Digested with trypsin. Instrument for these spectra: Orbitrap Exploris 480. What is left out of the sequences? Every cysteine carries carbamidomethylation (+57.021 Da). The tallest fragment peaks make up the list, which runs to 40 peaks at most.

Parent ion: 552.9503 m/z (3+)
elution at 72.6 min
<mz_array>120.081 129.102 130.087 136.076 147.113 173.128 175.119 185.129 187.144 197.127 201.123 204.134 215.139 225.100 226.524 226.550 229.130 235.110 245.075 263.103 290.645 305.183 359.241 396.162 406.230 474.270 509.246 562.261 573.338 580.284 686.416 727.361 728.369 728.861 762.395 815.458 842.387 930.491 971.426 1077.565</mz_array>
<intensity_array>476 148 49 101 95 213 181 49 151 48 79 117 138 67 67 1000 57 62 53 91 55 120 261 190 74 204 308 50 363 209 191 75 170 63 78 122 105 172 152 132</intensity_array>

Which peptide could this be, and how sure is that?
HSGNIAFDEIVDIAR
ID confidence: 99%
Not ruled out: -

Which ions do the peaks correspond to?
120.08: Imm-F, 175.12: y1, 185.13: internal IA, 225.10: b2, 229.13: y2-NH3, 235.11: internal FD-CO, 263.10: internal FD, 290.65: b6²⁺, 359.24: y3, 396.16: b4, 474.27: y4, 509.25: b5, 573.34: y5, 580.28: b6, 686.42: y6, 727.36: b7, 815.46: y7, 842.39: b8, 930.49: y8, 971.43: b9, 1077.57: y9

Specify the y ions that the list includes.
y1, y3, y4, y5, y6, y7, y8 and y9.

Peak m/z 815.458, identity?
The peak at m/z 815.458 is assigned to y7, which represents the last 7 residues (EIVDIAR), charge 1+.